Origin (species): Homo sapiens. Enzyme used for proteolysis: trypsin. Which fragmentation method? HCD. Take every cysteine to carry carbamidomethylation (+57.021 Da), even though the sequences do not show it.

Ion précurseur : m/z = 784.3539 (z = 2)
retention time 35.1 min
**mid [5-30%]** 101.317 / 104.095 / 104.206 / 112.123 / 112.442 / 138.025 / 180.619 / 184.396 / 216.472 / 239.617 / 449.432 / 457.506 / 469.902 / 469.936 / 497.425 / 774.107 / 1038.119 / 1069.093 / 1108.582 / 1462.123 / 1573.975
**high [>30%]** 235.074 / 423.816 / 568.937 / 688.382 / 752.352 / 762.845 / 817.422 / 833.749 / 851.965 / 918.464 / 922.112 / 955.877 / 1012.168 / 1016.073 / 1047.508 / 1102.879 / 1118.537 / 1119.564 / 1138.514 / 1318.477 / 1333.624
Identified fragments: y6 (688.38), y7 (817.42), y8 (918.46), y9 (1047.51), y10 (1118.54), y12 (1333.62), b2 (235.07), parent-CH4SO++ (752.35)
First choice: SM(+15.99)SQAETEGAKQER (fairly high, 90%)
Modifications: oxidation on M2; Calculated mass: 1566.6944 Da; Error: -0.7 ppm; Explained intensity: 35%; Cleavages seen: 6 of 13; Protein: GRIP and coiled-coil domain-containing protein 2 (GCC2, Q8IWJ2); Order not fixed by the main ion series: S1-M2, S3-Q4, G9-R14